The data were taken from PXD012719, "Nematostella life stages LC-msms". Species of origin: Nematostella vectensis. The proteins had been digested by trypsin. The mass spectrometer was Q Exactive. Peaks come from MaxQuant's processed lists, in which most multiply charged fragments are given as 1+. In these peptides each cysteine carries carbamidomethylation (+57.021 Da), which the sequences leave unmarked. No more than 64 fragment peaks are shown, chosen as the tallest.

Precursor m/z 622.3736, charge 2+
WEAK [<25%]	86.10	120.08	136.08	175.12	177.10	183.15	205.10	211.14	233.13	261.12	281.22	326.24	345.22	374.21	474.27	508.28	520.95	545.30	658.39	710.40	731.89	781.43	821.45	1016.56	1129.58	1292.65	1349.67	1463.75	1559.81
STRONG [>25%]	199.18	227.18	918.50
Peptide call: LLVPYLAEAVR
Match confidence: 99%
Close rivals: nothing close
Elemental formula: C59H98N14O15
Calculated monoisotopic mass: 1242.7336 Da
Mass error: -0.8 ppm
Intensity explained: 75%
Taxon: Nematostella vectensis
Precursor neutral mass: 1242.733 Da
Residues whose order the peaks leave open: A9-V10
Fragment assignments:
  86.10 immonium L/I
  136.08 immonium Y
  175.12 y1
  199.18 a2
  227.18 b2
  233.13 internal-PY-CO
  261.12 internal-PY
  326.24 b3
  345.22 y3
  374.21 internal-PYL
  474.27 y4
  545.30 y5
  658.39 y6
  821.45 y7
  918.50 y8